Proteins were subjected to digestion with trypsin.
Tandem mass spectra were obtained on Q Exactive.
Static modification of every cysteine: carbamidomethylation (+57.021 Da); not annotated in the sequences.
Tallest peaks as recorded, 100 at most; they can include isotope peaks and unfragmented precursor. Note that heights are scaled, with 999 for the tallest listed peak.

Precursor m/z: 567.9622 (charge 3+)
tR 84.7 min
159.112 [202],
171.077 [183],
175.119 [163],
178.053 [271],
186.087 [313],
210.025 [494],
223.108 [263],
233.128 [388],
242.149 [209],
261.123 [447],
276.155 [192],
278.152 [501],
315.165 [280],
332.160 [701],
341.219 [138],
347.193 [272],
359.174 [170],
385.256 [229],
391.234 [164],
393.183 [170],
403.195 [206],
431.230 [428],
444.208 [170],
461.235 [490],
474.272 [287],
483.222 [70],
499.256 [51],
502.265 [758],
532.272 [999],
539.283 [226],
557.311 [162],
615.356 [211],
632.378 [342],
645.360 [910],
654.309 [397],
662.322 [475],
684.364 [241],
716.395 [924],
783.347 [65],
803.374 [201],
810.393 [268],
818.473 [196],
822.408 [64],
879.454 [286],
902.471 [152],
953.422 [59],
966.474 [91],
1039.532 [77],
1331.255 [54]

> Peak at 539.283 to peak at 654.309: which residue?
The spacing of 115.026 matches aspartate (D), whose residue mass is 115.027.

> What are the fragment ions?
{"278.152": "y2 +MK", "391.234": "y3 +I", "632.378": "y5 +QL", "818.473": "y7 +SV", "539.283": "b5", "654.309": "b6 +D", "783.347": "b7 +E", "261.123": "y2-17", "615.356": "y5-17", "953.422": "b9-18"}

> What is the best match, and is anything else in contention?
1) [Gln->pyro-Glu]-QLKGEDETSVQLIMK | 0.99

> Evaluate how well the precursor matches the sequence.
Calculated m/z: 567.9624; error: -0.4 ppm.